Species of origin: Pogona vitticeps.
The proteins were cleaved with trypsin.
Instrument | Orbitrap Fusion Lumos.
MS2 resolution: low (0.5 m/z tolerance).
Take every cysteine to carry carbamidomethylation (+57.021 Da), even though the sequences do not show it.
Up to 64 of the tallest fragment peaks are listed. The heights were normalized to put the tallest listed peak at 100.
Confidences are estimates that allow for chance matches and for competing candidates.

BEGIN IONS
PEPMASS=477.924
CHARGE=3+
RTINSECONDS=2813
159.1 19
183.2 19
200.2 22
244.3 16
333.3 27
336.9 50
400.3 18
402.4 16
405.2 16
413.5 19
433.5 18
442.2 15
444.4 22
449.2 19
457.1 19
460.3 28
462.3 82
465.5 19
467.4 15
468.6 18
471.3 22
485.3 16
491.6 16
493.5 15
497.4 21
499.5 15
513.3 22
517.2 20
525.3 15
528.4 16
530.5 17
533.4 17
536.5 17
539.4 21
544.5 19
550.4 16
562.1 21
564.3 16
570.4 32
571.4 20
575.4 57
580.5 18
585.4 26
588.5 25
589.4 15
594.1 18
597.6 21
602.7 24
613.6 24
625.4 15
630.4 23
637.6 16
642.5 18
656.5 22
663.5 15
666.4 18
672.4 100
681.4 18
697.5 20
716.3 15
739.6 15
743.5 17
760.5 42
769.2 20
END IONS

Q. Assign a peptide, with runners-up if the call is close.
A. NLKFQEPLETGR
Match confidence: confident

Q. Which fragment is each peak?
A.
200.2 a2
333.3 y3
336.9 y6^2
462.3 y4
465.5 y8^2
485.3 b4-H2O
550.4 b9^2
575.4 y5
672.4 y6
760.5 b6

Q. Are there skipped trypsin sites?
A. Yes; the enzyme missed 1, after K3.

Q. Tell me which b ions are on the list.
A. b6 and b9.